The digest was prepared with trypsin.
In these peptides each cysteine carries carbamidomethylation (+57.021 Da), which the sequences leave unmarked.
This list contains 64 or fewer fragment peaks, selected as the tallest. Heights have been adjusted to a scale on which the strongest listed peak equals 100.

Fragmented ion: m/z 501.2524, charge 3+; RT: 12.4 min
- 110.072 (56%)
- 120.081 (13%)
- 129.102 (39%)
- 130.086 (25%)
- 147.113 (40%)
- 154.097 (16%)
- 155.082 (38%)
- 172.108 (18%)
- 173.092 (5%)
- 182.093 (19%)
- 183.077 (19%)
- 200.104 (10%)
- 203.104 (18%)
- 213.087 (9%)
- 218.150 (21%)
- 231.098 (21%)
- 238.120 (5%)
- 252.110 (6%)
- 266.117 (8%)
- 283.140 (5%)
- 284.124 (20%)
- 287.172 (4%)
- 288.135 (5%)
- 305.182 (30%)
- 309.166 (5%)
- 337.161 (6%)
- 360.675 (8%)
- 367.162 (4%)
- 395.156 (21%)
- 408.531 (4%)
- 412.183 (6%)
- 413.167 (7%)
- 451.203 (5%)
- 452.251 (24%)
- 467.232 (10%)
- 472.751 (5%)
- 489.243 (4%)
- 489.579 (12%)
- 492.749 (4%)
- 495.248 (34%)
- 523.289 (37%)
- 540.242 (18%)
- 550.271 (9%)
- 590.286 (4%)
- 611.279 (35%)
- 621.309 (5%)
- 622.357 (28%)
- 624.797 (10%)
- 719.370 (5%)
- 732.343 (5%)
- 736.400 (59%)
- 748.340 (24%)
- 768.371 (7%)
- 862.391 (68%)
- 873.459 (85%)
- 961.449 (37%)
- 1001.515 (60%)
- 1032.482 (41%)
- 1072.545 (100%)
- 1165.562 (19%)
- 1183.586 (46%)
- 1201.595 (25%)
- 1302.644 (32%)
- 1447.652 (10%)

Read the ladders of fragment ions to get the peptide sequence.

The neutral mass is 1500.735 Da for the 3+ precursor at m/z 501.2524.

y ladder, read from the C-terminal end, beginning with water plus a proton (19.018):
y1 147.113: +128.095 = K
y2 218.150: +71.037 = A
y3 305.182: +87.032 = S
y4 452.251: +147.069 = F
y5 523.289: +71.038 = A
y6 622.357: +99.068 = V
y7 736.400: +114.043 = N
y8 873.459: +137.059 = H
y(n) 1001.515: +128.056 = perhaps Q, or A + G (order unknown)
y(n) 1072.545: +71.030 = A
y(n) 1201.595: +129.050 = E
y(n) 1302.644: +101.049 = T
The last y ion falls 199.10 short of MH+, which corresponds to perhaps A + Q (order unknown)

What the steps support is [199.10 Da]TEA[128.056 Da]HNVAFSAK; they leave the rest open.

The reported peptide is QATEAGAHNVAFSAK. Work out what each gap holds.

The gap of 199.10 is QA, calculated 199.096.
The gap of 128.056 is GA, calculated 128.059.
The whole peptide comes to 1500.732 Da, against 1500.735 measured.

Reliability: almost certain
Fragment ions:
* 110.072 = immonium H
* 120.081 = immonium F
* 129.102 = y1-H2O
* 130.086 = y1-NH3
* 147.113 = y1
* 155.082 = int AT-H2O
* 172.108 = a2
* 173.092 = int AT
* 182.093 = b2-H2O
* 183.077 = b2-NH3
* 200.104 = b2
* 203.104 = int TE-CO
* 213.087 = int TE-H2O
* 218.150 = y2
* 231.098 = int TE
* 252.110 = int HN
* 283.140 = b3-H2O
* 284.124 = b3-NH3
* 287.172 = y3-H2O
* 305.182 = y3
* 337.161 = int AGAH
* 412.183 = b4-H2O
* 413.167 = b4-NH3
* 452.251 = y4
* 472.751 = y9^2
* 492.749 = y10-NH3^2
* 495.248 = prec-H2O^3
* 523.289 = y5
* 540.242 = b6-H2O
* 590.286 = b12-H2O^2
* 611.279 = b7-H2O
* 622.357 = y6
* 719.370 = y7-NH3
* 736.400 = y7
* 748.340 = b8-H2O
* 873.459 = y8
* 961.449 = b10-H2O
* 1001.515 = y10
* 1032.482 = b11-H2O
* 1072.545 = y11
* 1183.586 = y12-H2O
* 1201.595 = y12
* 1302.644 = y13